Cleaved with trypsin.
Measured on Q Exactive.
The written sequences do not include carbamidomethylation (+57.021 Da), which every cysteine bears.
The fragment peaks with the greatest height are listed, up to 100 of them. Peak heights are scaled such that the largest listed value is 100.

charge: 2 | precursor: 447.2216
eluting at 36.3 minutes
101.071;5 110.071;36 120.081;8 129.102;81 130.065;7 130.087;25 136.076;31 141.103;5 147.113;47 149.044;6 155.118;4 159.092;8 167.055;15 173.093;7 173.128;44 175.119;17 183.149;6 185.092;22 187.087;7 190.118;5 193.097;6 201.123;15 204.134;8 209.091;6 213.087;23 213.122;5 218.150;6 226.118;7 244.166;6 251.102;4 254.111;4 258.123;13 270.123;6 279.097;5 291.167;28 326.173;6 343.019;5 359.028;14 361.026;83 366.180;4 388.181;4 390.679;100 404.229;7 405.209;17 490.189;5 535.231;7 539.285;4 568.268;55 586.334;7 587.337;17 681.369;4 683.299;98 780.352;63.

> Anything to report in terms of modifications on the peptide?
No.

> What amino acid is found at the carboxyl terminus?
K, lysine.

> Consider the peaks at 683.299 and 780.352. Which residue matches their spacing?
The difference is 97.053, which corresponds to proline (P), residue mass 97.053.

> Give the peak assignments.
147.113 -> y1 | 204.134 -> y2 | 291.167 -> y3 | 405.209 -> y4 | 568.268 -> y5 | 683.299 -> y6 | 780.352 -> y7 | 390.679 -> y7 2+ | 326.173 -> b3 | 129.102 -> y1-H2O | 130.087 -> y1-NH3 | 388.181 -> y4-NH3 | 183.149 -> a2 | 185.092 -> int. PD-CO | 213.087 -> int. PD | 251.102 -> int. DY-CO | 279.097 -> int. DY | 490.189 -> int. PDYN | 136.076 -> imm(Y)

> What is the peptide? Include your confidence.
LPDYNSGK
Reliability: 0.99

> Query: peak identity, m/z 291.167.
The annotation at m/z 291.167 is y3, which stands for the last 3 residues (SGK), charge 1+.